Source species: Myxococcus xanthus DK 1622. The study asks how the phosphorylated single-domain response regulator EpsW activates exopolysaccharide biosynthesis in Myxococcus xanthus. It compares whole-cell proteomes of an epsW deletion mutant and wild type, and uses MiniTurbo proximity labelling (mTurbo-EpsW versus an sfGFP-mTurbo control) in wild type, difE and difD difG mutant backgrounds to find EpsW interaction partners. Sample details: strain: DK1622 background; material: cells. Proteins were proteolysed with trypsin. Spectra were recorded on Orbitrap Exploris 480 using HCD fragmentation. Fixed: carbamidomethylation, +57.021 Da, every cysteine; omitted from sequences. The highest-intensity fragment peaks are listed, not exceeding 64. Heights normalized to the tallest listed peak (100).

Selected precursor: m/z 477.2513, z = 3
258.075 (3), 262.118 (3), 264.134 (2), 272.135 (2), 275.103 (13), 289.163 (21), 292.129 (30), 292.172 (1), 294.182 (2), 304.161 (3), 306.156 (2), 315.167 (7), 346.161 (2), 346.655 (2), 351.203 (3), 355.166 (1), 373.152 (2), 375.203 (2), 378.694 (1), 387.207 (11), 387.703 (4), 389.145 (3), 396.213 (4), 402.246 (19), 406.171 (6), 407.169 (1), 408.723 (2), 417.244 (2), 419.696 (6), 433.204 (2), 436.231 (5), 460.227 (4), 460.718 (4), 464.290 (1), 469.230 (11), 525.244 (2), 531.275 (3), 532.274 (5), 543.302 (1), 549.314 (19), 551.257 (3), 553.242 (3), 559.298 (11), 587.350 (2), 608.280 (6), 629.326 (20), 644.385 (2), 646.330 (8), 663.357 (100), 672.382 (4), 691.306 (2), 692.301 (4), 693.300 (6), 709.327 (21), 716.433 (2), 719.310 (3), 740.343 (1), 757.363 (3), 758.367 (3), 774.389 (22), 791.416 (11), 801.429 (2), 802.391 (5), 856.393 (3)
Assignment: HAPPVGLEPVEER (probable)
Chemical formula: C63H100N18O20
Mass error: -2.8 ppm
Cleavages seen: 7 of 12
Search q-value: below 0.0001
From protein: Methyltransferase type 12 domain-containing protein (MXAN_4620, Q1D3I5)
Protein's organism: Myxococcus xanthus
Observed mass: 1428.732 Da
Order not shown by the fragments: H1-P3, P4-G6, E12-R13
Peaks accounted for:
304.16,y2
433.20,y3
532.27,y4
629.33,y5
315.17,y5++
758.37,y6
436.23,y7++
306.16,b3
559.30,b6
672.38,b7
801.43,b8
644.39,a7
Further peaks fit a co-eluting peptide: YQNFIGGR [z=2] - y3 289.16, b2 292.13, y4 402.25, b3 406.17, y5 549.31, b4 553.24, y6 663.36, y7 791.42